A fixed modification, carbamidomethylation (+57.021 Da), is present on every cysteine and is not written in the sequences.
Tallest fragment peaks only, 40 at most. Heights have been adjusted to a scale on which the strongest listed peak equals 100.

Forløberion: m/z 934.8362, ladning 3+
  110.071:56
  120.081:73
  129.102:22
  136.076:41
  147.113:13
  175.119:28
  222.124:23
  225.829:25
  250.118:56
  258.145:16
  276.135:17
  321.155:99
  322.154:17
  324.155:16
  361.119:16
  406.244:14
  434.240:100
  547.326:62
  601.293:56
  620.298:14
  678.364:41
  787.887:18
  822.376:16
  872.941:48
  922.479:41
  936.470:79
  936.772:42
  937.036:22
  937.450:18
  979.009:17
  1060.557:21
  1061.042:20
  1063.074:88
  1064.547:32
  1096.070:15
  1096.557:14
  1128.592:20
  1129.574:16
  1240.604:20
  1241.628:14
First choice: not identified
Neutral mass: 2801.487 Da

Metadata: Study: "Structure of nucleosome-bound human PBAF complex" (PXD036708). Species of origin: Homo sapiens. Experimental condition: strain: Expi293F; material: purified recombinant PBAF complex bound to acetylated nucleosome; treatment: DSS cross-linking with ADP-BeF3. The digest was prepared with trypsin. Precursors were fragmented using HCD; instrument: Q Exactive.